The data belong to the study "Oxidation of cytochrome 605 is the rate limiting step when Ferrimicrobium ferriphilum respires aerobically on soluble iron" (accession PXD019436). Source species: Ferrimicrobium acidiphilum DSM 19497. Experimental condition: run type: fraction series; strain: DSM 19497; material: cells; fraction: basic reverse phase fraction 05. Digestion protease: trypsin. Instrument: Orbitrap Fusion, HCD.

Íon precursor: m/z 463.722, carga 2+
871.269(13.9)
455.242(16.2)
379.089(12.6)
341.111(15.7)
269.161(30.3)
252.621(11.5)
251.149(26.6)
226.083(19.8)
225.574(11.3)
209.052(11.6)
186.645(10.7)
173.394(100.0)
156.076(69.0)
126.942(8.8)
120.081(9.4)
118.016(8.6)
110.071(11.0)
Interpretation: ENDLWLH - firm, 98%
Mods: none
Matched intensity: 49%
Backbone bonds with an ion: 3 of 6
Measured neutral mass: 925.429 Da
Cleavage: one end was not made by the enzyme
Residues the ladder does not order: E1-L4
Labelled peaks:
871.269(13.9) [?]
455.242(16.2) [y3]
379.089(12.6) [?]
341.111(15.7) [b3-H2O]
269.161(30.3) [y2]
252.621(11.5) [?]
251.149(26.6) [y2-H2O]
226.083(19.8) [b2-H2O]
225.574(11.3) [?]
209.052(11.6) [?]
186.645(10.7) [?]
173.394(100.0) [?]
156.076(69.0) [y1]
126.942(8.8) [?]
120.081(9.4) [?]
118.016(8.6) [?]
110.071(11.0) [imm(H)]